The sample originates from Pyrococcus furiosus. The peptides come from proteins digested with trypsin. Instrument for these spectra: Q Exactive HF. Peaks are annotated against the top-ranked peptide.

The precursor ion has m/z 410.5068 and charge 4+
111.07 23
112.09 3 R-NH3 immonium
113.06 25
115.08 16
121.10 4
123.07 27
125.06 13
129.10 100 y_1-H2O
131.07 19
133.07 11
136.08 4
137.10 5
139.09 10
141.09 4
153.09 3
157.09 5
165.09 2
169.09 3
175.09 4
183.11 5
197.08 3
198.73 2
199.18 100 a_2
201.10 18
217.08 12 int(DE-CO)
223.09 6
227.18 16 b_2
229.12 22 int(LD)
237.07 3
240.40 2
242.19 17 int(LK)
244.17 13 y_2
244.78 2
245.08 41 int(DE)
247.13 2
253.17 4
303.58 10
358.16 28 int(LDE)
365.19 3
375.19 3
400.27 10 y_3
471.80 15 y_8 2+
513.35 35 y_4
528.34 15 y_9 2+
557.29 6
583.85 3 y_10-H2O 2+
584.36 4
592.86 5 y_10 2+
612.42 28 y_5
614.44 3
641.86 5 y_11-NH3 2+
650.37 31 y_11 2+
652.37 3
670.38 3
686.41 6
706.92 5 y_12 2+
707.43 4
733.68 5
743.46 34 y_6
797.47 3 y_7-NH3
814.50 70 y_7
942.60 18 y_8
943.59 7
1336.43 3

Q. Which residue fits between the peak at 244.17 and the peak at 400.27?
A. The difference is 156.10, which corresponds to arginine (R), residue mass 156.10.

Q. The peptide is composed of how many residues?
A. 14 amino acid residues.

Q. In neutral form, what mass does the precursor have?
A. 1637.998 Da, calculated as (m/z − 1.00728) × 4.

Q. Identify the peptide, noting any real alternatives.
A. LLLDELKAMVIRPK, 99%

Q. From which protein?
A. DNA-directed RNA polymerase subunit beta (PF1564, Q8U0M3), residues 1097 to 1110.

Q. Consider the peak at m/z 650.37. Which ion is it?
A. m/z 650.37: y_11 2+, the last 11 residues (DELKAMVIRPK), charge 2+.

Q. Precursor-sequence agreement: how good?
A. m/z (calc) = 410.5048; error = +4.8 ppm.